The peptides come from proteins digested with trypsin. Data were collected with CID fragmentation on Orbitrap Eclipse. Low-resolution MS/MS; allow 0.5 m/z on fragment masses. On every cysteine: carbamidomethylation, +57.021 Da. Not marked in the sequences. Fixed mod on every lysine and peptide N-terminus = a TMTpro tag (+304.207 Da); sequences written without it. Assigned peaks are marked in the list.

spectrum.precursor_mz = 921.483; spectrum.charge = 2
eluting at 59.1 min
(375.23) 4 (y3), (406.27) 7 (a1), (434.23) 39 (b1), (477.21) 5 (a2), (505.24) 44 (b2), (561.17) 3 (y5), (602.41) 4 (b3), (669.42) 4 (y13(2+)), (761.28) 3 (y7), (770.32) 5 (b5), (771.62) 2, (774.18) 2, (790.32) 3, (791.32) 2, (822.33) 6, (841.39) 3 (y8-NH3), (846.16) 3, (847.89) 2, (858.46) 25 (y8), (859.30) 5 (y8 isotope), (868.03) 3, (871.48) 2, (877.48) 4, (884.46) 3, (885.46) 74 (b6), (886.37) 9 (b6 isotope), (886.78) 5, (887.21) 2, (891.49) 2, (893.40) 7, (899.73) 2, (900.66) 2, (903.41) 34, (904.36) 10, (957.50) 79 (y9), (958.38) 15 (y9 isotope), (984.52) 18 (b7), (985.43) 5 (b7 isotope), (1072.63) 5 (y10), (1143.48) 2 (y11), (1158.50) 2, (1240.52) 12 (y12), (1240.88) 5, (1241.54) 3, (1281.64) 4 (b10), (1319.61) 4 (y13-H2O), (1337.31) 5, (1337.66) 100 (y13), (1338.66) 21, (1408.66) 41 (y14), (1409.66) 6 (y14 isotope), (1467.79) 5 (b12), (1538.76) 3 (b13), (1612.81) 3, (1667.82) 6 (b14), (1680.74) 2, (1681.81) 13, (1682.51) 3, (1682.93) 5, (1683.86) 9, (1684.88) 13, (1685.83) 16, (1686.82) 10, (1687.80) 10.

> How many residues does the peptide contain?
The peptide is 15 residues long.

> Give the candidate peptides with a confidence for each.
EAPPADVPSLGEAER
Assignment confidence: 99%